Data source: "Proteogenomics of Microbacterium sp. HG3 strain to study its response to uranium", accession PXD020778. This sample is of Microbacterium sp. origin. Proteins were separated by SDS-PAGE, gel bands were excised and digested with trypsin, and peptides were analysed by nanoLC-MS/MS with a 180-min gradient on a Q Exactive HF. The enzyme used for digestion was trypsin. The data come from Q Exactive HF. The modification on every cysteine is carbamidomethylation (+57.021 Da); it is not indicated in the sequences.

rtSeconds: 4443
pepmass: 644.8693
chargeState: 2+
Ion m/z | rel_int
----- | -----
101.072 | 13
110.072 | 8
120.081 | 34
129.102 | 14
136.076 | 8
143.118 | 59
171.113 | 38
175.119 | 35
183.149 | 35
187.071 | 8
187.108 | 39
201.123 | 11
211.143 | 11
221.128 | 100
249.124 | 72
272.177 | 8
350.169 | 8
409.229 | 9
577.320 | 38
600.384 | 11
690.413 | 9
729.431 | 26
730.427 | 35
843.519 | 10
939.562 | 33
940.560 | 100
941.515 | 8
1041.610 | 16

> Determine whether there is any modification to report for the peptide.
No modification to report.

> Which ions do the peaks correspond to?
{"y1": 175.119, "y5": 600.384, "y6": 729.431, "y8": 939.562, "b2": 249.124, "b3": 350.169, "a2": 221.128, "internal-PI-28": 183.149, "internal-PI": 211.143, "Q immonium": 101.072, "F immonium": 120.081}

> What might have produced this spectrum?
TFTPIEQALIR, 0.99

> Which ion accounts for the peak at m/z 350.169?
You are looking at b3 at m/z 350.169, which corresponds to the first 3 residues (TFT), charge 1+.

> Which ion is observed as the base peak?
The annotation at m/z 221.128 is a2, which stands for the first 2 residues (TF), charge 1+, minus CO.

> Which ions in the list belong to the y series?
y1, y5, y6 and y8.

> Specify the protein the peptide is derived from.
Flagellar motor switch protein FliM (NMQ05_04945, A0ACD4B8P3, Microbacterium maritypicum), residues 130 to 140 (not unique: other genes encoding it, 1).